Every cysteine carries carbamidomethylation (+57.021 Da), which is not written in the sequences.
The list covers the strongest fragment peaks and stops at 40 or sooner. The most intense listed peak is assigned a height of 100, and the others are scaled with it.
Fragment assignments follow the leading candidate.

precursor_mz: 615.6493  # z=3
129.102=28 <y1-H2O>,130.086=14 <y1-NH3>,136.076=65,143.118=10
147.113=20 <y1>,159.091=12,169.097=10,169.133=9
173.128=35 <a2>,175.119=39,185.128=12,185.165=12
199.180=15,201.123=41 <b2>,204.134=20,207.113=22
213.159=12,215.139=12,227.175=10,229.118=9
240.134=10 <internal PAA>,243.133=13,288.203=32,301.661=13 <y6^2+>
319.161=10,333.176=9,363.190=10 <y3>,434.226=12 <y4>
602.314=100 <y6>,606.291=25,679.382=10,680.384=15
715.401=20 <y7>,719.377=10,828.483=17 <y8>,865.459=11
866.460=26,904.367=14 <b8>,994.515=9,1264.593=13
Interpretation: SILEADCDILIPAASEK
Confidence: confident, 99%
Modifications: only the fixed ones; Cleavages seen: 8 of 16; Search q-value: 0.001; Protein: Glutamate dehydrogenase 1, mitochondrial (Glud1, P26443); Order taken from the database: S1-I2, L3-D8, P12-A13, S15-E16

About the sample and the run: The specimen is from Mus musculus. Sample conditions: genotype: wild type. The protein sample was treated with trypsin for digestion. For these measurements the instrument was Q Exactive Plus and fragmentation was done by HCD.